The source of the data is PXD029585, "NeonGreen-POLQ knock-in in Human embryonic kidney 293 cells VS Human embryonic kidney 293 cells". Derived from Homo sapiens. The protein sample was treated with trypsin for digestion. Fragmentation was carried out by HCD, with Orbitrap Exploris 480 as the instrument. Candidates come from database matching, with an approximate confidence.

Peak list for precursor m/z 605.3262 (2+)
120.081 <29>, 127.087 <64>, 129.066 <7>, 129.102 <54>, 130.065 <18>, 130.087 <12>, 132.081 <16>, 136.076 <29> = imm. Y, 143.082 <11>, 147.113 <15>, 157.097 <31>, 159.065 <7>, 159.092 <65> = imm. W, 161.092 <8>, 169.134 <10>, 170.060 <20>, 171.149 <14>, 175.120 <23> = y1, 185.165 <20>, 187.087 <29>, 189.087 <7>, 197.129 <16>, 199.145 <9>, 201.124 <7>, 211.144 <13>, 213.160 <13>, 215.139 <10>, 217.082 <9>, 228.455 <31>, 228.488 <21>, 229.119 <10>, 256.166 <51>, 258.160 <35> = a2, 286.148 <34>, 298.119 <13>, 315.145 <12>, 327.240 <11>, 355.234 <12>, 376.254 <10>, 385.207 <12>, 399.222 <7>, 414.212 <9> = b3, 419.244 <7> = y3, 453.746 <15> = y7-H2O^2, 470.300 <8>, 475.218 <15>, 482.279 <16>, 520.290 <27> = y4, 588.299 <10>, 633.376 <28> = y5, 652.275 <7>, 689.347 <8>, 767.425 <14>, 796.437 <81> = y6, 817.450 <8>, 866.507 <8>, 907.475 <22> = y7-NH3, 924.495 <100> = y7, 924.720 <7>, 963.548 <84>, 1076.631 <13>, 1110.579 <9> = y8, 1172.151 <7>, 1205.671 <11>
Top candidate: VWQYITLMR
Confidence in the match: 99%
Also possible: none found
Theoretical neutral mass: 1208.6376 Da; Bond coverage: 7 of 8; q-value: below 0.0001; Protein match: Nucleolar GTP-binding protein 2 (GNL2, Q13823); Residues: 347-355; Protein's organism: Homo sapiens; Order not fixed by the main ion series: L7-M8
Likely interfering peptide: AAIVVGVELPVYDITKK (3+, m/z 605.69): b2 143.082, y1 147.113, b3 256.166, b4 355.234, y3 376.254, y6 767.425, y8 963.548, y9 1076.631, y10 1205.671